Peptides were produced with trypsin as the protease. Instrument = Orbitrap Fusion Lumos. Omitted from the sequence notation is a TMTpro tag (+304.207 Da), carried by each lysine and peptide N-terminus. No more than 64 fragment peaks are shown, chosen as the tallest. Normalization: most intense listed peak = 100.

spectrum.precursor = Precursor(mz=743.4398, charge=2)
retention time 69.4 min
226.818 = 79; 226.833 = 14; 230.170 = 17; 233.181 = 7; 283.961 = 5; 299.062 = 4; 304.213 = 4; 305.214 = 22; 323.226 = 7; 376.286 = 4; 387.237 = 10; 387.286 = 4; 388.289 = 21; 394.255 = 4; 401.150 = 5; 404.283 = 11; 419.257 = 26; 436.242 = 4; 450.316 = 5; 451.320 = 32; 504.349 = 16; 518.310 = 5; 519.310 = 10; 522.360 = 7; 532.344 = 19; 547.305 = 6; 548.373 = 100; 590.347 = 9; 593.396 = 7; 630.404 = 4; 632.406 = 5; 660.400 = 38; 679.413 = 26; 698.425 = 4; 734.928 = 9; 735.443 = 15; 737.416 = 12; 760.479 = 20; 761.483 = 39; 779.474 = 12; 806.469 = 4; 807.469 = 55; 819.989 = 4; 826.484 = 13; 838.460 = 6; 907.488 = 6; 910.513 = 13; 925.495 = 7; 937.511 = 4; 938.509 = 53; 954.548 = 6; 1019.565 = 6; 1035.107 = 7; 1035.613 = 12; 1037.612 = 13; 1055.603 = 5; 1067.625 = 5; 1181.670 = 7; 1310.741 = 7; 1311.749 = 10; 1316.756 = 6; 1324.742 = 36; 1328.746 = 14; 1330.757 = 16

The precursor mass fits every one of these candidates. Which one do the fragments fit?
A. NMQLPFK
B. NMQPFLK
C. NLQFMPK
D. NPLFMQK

NLQFMPK, candidate C. How many b and y ions match? 3 for A, 3 for B, 11 for C and 4 for D.

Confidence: near certain
Assigned peaks:
intact tag	305.21
b1	419.26
y1	451.32
a2	504.35
b2	532.34
y2	548.37
a3	632.41
b3	660.40
y3	679.41
precursor-17^2+	734.93
a4	779.47
b4	807.47
y4	826.48
a5	910.51
y5-17	937.51
b5	938.51
y5	954.55
y6	1067.63